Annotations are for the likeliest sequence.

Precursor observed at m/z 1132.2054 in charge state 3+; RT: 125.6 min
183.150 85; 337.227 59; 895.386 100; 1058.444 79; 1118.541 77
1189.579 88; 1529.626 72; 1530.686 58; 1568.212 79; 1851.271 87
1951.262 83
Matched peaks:
y10+ 1118.54
y11+ 1189.58
b8+ 895.39
b9+ 1058.44
b14+ 1529.63
Putative peptide: HAEAELEDYLGDADPGPIQALANATTLDEAQR (60%)

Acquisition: The sample comes from Haloferax volcanii. Digestion protease: trypsin. The fragmentation method was HCD, and the measurements were made on LTQ Orbitrap Velos.